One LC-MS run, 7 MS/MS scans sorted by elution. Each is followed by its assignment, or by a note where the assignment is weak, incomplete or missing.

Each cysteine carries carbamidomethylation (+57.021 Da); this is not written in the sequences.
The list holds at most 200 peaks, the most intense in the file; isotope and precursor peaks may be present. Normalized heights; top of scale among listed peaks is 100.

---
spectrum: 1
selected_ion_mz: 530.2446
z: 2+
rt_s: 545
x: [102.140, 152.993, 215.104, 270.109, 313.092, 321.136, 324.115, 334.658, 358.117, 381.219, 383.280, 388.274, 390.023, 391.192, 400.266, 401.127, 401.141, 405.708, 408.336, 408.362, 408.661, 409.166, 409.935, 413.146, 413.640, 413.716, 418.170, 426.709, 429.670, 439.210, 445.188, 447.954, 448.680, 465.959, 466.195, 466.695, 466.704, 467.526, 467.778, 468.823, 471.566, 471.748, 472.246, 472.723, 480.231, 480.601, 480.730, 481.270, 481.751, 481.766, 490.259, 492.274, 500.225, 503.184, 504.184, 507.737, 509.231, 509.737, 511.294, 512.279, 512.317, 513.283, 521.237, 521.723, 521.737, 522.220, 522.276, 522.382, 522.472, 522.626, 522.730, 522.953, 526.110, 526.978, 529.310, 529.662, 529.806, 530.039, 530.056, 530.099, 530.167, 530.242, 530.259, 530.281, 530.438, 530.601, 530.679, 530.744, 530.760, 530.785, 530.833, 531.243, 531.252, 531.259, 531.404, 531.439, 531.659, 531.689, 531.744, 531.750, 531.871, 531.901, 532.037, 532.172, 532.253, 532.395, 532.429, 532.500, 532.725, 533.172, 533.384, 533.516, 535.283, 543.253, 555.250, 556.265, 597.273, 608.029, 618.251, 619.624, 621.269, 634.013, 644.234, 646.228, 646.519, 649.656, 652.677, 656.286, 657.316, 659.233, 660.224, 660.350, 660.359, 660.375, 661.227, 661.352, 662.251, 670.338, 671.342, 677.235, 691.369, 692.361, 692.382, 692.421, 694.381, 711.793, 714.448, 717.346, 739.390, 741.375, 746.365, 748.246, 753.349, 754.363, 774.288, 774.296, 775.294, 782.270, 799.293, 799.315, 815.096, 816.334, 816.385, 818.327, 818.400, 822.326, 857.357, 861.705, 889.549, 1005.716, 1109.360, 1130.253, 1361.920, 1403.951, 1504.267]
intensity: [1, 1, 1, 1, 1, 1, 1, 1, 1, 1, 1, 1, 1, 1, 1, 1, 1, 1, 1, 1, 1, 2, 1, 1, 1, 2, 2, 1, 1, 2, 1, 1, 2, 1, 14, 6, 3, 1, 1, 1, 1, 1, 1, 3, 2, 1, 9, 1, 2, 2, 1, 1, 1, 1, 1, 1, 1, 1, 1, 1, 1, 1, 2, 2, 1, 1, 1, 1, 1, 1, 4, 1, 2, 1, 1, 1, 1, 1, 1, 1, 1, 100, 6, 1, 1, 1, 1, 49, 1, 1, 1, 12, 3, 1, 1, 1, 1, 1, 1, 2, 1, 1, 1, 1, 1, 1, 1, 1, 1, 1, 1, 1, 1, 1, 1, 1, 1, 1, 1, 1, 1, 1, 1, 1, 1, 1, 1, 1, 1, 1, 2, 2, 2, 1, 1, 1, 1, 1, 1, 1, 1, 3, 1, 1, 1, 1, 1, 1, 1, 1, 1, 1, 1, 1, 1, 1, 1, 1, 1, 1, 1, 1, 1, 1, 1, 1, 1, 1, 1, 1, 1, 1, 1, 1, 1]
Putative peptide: Y[Phospho]RMERPK
Reliability: 85%
Other contenders: none
Chemical formula: C42H71N14O14PS
Species: Homo sapiens
Measured neutral mass: 1058.475 Da
Fragment annotation: 400.266 is y3; 660.350 is y5; 660.224 is b4; 816.334 is b5; 408.661 is b5^2; 511.294 is y4-18; 512.279 is y4-17; 799.293 is b5-17; 448.680 is b6-17^2; 503.184 is a3; 521.237 is p-18^2; 521.723 is p-17^2; 530.242 is p^2; 504.184 is a3+i; 521.737 is p-18^2+i

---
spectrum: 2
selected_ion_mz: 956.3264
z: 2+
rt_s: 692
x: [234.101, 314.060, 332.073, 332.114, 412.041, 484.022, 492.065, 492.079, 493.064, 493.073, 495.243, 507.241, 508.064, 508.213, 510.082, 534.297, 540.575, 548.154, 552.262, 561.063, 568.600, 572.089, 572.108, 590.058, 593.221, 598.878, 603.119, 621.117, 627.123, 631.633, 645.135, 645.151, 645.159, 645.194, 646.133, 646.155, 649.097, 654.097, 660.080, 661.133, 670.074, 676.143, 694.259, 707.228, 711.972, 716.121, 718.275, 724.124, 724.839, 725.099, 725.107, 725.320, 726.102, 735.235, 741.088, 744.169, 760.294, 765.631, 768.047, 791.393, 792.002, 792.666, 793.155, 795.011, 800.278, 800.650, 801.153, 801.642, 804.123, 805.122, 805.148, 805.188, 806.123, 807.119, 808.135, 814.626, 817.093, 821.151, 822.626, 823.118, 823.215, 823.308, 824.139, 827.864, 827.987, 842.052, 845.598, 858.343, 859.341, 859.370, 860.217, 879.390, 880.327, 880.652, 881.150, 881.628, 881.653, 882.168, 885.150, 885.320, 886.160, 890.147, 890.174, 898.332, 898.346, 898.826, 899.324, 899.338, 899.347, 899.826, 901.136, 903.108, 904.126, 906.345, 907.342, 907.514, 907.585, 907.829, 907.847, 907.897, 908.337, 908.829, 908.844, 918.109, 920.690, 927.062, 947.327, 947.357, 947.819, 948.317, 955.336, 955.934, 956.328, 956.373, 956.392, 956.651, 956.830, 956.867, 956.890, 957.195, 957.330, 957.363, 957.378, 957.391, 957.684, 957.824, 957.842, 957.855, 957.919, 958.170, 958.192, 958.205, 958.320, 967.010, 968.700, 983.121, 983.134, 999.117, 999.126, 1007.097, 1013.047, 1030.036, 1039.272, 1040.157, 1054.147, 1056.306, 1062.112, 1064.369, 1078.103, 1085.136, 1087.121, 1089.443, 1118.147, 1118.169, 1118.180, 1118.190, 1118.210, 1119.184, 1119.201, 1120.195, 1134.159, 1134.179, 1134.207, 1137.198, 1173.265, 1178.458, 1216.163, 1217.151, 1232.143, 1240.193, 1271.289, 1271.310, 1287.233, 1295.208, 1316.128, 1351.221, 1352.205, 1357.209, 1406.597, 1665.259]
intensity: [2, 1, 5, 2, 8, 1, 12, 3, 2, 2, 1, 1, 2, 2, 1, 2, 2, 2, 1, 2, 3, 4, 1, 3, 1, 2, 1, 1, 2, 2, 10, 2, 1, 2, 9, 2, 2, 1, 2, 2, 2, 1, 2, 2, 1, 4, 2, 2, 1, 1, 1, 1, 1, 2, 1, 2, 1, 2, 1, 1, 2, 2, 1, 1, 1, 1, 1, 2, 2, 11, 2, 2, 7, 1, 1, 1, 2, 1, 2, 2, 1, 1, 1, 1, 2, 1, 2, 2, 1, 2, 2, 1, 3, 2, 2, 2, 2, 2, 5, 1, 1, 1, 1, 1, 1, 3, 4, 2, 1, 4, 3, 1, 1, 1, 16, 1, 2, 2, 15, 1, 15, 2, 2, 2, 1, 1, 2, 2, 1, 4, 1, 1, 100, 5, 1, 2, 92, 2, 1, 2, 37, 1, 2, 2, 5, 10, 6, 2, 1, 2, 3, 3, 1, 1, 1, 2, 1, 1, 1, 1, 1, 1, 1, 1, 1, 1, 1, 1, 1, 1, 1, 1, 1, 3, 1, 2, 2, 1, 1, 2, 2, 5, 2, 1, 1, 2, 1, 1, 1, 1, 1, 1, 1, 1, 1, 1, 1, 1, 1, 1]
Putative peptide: YVDEENS[Phospho]DGETS[Phospho]NHR
Reliability: 80%
Other contenders: Y[Phospho]VDEENSDGETS[Phospho]NHR 5%
These differ only in where the modification sits.
Species: Homo sapiens
Measured neutral mass: 1910.638 Da
Fragment annotation, taking the likeliest candidate: 593.221 is y4; 694.259 is y5; 823.308 is y6; 880.327 is y7; 495.243 is y4-98; 725.320 is y6-98; 1064.369 is y9-98; 907.342 is p-98^2; 947.327 is p-18^2; 956.328 is p^2

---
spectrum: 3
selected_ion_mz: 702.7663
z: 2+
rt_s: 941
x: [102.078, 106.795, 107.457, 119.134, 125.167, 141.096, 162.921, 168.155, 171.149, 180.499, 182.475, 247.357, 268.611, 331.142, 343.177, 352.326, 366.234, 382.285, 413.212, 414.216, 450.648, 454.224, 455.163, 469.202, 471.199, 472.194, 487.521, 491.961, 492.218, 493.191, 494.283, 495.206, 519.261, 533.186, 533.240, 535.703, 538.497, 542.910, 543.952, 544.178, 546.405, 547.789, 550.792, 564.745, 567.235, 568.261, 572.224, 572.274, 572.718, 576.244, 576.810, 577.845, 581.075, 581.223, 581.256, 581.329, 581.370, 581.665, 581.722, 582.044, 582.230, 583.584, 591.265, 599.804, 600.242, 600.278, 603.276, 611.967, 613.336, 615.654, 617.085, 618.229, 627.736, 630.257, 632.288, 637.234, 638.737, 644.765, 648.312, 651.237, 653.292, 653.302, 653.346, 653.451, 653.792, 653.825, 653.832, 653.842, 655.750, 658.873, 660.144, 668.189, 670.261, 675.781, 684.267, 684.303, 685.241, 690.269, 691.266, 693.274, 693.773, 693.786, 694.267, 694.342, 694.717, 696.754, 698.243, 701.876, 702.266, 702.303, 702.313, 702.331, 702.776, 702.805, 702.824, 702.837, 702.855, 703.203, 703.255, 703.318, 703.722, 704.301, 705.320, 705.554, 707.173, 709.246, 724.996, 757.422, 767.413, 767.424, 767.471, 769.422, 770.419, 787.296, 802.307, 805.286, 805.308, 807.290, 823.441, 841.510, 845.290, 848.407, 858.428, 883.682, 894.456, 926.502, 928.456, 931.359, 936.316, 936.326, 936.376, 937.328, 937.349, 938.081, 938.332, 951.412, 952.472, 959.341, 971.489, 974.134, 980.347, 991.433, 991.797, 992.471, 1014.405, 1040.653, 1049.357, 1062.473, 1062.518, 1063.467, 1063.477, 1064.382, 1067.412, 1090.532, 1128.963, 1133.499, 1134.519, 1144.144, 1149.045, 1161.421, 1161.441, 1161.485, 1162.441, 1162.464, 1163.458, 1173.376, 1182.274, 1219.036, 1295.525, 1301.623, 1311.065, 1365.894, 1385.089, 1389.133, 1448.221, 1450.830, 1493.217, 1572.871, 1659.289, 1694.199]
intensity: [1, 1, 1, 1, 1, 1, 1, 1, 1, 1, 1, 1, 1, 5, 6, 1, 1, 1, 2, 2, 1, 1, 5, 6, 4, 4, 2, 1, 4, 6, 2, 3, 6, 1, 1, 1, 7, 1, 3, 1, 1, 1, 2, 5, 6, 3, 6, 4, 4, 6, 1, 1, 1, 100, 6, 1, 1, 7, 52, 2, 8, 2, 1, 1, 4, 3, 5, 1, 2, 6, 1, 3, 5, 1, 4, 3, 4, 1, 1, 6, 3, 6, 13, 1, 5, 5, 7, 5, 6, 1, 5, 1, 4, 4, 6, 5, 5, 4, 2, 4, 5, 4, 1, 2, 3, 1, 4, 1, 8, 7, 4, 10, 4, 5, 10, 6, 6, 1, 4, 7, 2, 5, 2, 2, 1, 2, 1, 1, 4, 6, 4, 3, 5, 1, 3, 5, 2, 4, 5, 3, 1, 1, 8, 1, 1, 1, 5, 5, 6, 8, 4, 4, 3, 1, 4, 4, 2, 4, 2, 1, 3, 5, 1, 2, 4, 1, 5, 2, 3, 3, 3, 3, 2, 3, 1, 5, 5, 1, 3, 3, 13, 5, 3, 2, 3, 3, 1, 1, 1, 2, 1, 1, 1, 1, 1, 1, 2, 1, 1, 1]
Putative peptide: NEPQMDSNY[Phospho]AR
Reliability: 98%
Other contenders: none
Chemical formula: C53H82N17O24PS
Species: Homo sapiens
Measured neutral mass: 1403.518 Da
Fragment annotation: 690.269 is y5; 805.286 is y6; 936.326 is y7; 1064.382 is y8; 1161.441 is y9; 581.223 is y9^2; 469.202 is b4; 600.242 is b5; 802.307 is b7; 572.224 is y9-18^2; 572.718 is y9-17^2; 637.234 is y10-17^2; 698.243 is b6-17; 937.328 is y7+i; 938.332 is y7+2i; 1162.441 is y9+i

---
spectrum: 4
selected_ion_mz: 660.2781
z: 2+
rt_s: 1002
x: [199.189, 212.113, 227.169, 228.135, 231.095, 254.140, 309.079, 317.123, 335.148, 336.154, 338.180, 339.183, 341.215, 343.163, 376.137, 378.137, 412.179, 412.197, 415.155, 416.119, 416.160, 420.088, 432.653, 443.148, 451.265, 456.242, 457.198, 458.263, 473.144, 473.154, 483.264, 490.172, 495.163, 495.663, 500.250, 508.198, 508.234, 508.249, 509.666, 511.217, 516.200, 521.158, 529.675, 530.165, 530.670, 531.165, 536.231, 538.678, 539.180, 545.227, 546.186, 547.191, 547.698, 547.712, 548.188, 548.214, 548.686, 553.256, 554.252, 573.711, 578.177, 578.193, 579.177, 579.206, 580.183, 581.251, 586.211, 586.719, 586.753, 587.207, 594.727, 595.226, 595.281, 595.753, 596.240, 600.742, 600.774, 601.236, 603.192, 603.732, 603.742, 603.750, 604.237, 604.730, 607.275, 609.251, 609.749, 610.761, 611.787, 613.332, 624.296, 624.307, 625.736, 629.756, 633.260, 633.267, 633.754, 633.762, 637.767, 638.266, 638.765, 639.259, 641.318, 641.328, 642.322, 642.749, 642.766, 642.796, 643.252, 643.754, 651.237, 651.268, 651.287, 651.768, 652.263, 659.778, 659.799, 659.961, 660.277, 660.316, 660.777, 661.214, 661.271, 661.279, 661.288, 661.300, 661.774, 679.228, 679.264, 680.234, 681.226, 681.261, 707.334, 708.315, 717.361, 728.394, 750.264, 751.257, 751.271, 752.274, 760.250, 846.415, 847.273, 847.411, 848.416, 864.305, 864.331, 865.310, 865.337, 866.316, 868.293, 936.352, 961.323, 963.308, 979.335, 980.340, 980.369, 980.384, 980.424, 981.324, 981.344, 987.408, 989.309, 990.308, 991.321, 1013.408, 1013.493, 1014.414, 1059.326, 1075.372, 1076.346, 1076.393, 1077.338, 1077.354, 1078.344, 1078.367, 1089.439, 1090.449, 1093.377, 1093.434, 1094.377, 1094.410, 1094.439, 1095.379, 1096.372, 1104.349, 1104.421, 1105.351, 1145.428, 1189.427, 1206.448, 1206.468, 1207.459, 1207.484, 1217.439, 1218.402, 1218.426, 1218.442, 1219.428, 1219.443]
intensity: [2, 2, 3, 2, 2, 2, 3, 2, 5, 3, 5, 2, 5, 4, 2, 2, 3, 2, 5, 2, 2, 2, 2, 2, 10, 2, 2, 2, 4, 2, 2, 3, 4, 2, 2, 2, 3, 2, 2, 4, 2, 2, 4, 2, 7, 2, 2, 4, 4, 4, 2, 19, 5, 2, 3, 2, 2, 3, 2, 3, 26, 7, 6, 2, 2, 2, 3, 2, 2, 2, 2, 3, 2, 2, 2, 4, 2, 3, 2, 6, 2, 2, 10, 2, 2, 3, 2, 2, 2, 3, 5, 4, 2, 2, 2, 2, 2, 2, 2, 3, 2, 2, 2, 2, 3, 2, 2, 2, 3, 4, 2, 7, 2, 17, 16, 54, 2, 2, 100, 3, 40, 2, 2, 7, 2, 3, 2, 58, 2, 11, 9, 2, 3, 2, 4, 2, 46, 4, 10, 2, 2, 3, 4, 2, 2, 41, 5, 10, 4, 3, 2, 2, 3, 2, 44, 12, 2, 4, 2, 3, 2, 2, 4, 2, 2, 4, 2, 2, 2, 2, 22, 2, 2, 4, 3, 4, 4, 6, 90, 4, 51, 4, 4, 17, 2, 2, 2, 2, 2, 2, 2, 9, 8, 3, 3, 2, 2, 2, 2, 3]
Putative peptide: IINDNATY[Phospho]CR
Reliability: 99%
Other contenders: none
Chemical formula: C51H83N16O21PS
Species: Homo sapiens
Measured neutral mass: 1318.542 Da
Fragment annotation: 335.148 is y2; 578.177 is y3; 679.228 is y4; 750.264 is y5; 864.305 is y6; 432.653 is y6^2; 979.335 is y7; 490.172 is y7^2; 1093.377 is y8; 547.191 is y8^2; 1206.468 is y9; 603.732 is y9^2; 341.215 is b3; 456.242 is b4; 641.328 is b6; 1145.428 is b9; 661.214 is y4-18; 847.273 is y6-17; 961.323 is y7-18; 1075.372 is y8-18; 1076.346 is y8-17; 538.678 is y8-17^2; 1189.427 is y9-17; 594.727 is y9-18^2; 595.226 is y9-17^2; 553.256 is b5-17; 624.296 is b6-17; 613.332 is a6; 651.268 is p-18^2; 651.768 is p-17^2; 660.277 is p^2; 228.135 is int(IN); 343.163 is int(IND); 415.155 is int(NDNA); 416.119 is int(ATY[Phospho]); 530.165 is int(NATY[Phospho]); 336.154 is y2+i; 416.160 is int(NDNA)+i; 539.180 is y8-17^2+i; 547.698 is y8^2+i; 579.177 is y3+i; 580.183 is y3+2i; 660.777 is p^2+i; 661.279 is p^2+2i; 680.234 is y4+i; 751.271 is y5+i; 752.274 is y5+2i; 865.310 is y6+i; 866.316 is y6+2i; 980.340 is y7+i; 1077.354 is y8-17+i; 1094.377 is y8+i; 1095.379 is y8+2i

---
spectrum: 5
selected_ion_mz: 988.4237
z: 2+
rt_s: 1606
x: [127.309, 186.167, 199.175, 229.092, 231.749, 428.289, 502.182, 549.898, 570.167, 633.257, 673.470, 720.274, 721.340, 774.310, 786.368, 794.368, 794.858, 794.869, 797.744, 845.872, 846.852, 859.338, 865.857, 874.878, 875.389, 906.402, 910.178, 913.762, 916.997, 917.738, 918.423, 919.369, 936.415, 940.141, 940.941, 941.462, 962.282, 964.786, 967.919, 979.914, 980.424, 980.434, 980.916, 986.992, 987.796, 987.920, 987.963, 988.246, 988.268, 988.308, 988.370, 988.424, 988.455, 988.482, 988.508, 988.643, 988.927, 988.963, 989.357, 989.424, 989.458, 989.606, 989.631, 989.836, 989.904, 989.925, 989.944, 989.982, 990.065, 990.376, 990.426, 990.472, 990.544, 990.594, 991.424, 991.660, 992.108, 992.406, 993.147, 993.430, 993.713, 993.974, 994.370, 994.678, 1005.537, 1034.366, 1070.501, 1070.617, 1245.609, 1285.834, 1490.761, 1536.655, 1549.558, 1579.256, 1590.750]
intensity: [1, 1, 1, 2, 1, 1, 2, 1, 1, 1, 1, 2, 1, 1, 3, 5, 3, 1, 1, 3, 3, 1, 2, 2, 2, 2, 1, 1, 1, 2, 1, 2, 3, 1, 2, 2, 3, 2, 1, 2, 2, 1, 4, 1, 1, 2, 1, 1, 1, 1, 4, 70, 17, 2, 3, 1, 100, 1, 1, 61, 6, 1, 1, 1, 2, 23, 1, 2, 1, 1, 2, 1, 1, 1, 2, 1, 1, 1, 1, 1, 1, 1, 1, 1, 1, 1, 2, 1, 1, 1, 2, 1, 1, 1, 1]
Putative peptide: NNCPFSADENY[Phospho]RPLAK
Reliability: 90%
Other contenders: none
Chemical formula: C81H123N24O30PS
Species: Homo sapiens
Measured neutral mass: 1974.833 Da
Fragment annotation: 428.289 is y4; 941.462 is y7; 1070.501 is y8; 794.368 is y13^2; 229.092 is b2; 633.257 is b5; 720.274 is b6; 865.857 is y14-17^2; 979.914 is p-17^2; 988.424 is p^2; 794.869 is y13^2+i; 980.424 is p-17^2+i

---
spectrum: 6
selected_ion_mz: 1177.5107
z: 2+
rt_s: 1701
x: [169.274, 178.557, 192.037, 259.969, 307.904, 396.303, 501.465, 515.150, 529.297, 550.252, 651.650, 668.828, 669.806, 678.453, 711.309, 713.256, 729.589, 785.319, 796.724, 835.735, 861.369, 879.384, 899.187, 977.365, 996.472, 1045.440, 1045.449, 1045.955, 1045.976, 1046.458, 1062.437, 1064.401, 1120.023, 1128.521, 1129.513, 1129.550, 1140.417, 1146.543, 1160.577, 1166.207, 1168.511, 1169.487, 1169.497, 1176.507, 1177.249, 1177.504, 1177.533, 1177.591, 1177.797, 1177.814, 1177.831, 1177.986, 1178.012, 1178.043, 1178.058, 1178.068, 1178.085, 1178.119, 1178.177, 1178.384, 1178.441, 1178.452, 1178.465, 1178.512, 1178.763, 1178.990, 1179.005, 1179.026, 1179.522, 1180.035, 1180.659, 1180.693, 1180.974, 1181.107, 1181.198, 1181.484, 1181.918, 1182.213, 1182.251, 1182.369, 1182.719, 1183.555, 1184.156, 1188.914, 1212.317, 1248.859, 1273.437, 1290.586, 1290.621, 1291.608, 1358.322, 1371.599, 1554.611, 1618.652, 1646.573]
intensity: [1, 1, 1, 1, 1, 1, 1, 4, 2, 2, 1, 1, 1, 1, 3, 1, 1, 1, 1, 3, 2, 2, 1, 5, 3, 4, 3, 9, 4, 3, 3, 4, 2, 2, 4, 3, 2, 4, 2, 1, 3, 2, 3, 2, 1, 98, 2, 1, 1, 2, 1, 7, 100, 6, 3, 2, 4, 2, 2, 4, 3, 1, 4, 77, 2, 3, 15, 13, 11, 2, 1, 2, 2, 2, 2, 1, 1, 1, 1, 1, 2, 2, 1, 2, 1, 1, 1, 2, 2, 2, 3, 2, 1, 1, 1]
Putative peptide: YTPTSPSY[Phospho]SPSSPEYTPTSPK
Reliability: 85%
Other contenders: none
Chemical formula: C102H149N22O40P
Species: Homo sapiens
Measured neutral mass: 2353.007 Da
Fragment annotation: 529.297 is y5; 1290.621 is y12; 1045.449 is y19^2; 550.252 is b5; 977.365 is b8; 1064.401 is b9; 1128.521 is p-98^2; 1168.511 is p-18^2; 1177.504 is p^2

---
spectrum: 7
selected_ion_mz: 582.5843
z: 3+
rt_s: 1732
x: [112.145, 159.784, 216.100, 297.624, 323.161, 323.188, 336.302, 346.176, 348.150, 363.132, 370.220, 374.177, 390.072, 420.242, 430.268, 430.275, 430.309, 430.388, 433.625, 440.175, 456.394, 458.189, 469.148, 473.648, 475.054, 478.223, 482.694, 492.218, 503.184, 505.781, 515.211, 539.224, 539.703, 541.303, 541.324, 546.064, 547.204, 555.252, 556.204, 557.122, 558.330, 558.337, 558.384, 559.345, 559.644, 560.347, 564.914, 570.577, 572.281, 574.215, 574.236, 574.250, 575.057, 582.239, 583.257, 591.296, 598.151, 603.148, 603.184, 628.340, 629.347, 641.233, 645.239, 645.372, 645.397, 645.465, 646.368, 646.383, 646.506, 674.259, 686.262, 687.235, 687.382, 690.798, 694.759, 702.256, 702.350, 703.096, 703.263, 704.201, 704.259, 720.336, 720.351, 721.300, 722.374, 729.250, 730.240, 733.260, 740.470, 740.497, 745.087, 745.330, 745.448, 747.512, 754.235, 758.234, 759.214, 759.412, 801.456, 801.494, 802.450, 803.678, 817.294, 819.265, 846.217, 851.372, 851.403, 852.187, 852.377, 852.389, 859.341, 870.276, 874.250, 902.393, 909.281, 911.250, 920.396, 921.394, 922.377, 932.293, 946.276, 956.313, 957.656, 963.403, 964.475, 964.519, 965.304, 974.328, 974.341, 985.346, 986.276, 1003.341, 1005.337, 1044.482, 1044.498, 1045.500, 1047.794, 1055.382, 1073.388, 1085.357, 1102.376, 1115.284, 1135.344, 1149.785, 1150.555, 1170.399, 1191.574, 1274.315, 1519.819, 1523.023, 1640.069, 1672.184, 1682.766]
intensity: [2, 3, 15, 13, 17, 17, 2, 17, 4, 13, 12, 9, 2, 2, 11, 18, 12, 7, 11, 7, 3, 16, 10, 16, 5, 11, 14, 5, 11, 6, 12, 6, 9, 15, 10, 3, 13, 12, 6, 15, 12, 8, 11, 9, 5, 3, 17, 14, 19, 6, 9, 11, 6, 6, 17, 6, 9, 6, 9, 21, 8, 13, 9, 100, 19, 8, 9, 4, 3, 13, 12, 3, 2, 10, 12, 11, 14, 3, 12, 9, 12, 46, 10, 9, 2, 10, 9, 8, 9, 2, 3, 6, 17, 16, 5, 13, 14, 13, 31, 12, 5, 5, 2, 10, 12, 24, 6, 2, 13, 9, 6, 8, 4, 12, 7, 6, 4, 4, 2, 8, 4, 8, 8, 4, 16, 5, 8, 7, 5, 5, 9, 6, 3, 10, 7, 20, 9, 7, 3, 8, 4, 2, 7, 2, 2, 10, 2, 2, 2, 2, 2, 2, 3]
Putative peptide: QDVDDEY[Phospho]GVSQALAR
Reliability: 90%
Other contenders: none
Chemical formula: C69H109N20O31P
Species: Homo sapiens
Measured neutral mass: 1744.731 Da
Fragment annotation: 430.275 is y4; 558.337 is y5; 645.372 is y6; 323.188 is y6^2; 801.456 is y8; 1044.482 is y9; 458.189 is b4; 702.256 is b6; 541.303 is y5-17; 628.340 is y6-17; 440.175 is b4-18; 1170.399 is b10-18; 216.100 is a2; 674.259 is a6; 629.347 is y6-17+i

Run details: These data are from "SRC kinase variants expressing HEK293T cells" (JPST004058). The specimen is from Homo sapiens. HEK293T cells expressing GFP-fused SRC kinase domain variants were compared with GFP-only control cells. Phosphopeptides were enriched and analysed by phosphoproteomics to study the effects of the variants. Experimental condition: strain: HEK293T; material: cell lysate; extract: TiO2 phosphopeptide enrichment. Digestion: trypsin.